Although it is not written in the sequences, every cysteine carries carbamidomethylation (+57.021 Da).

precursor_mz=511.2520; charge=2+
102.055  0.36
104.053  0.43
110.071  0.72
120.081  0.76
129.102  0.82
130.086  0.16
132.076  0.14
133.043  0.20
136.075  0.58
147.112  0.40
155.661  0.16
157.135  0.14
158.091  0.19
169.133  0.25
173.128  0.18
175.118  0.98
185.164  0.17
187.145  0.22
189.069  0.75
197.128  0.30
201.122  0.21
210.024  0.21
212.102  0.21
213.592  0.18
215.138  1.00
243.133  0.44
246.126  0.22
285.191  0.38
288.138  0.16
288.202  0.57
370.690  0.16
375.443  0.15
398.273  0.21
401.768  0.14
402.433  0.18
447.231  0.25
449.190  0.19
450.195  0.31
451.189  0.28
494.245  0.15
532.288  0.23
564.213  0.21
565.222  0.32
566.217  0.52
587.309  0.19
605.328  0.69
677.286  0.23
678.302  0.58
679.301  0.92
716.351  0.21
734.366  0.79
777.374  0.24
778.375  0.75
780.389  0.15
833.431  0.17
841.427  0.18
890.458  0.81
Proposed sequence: MGVESTLER
Probability: 0.99
PTMs: none
Elemental formula: C41H72N12O16S
Share of listed intensity explained: 28%
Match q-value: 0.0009
Matched peaks:
imm(E)	102.055
imm(M)	104.053
y1-17	158.091
y1	175.118
b2	189.069
b3	288.138
y5-18	587.309
y5	605.328
y6-18	716.351
y6	734.366
y7	833.431
y8	890.458

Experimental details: Material from Sus scrofa domesticus was analysed. Protease for the digest: trypsin. Acquired on Q Exactive HF with HCD.